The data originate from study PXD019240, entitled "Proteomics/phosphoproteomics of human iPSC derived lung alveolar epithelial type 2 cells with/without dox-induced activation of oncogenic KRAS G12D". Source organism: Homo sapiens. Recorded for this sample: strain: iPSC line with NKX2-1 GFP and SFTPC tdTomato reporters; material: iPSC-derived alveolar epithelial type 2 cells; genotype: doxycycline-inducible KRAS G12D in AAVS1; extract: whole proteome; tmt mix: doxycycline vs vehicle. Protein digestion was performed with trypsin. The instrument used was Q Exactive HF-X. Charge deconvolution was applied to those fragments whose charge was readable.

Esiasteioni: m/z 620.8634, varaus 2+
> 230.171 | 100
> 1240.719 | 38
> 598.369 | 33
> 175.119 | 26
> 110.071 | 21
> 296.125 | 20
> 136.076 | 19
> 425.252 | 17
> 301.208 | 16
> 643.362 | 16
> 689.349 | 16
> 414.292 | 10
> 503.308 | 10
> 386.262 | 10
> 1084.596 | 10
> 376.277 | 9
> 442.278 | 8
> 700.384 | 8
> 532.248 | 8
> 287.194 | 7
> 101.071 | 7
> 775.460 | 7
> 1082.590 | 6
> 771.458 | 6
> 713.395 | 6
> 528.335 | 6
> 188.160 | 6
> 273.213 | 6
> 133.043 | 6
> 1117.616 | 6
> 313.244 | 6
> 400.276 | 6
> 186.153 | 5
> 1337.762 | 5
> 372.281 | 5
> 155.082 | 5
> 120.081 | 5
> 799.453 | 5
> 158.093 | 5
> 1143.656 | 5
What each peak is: immonium Q = 101.071; y(1)-NH3 = 158.093; y(1) = 175.119; tag ion = 230.171; b(1) = 287.194; a(2) = 372.281; b(2) = 400.276; y(4)-NH3 = 425.252; y(4) = 442.278; b(3) = 528.335; y(6) = 598.369; b(4) = 643.362; b(5) = 700.384; y(7) = 713.395; a(6) = 771.458; b(6) = 799.453; precursor = 1240.719
Rank 1: (tmt)-GLQN(deam)GVPGLR, 0.99
Error: -1.3 ppm | Explained intensity: 58% | Source protein: L-2-hydroxyglutarate dehydrogenase, mitochondrial (L2HGDH, Q9H9P8) | Residues: 156-165 | Observed mass: 1239.712 Da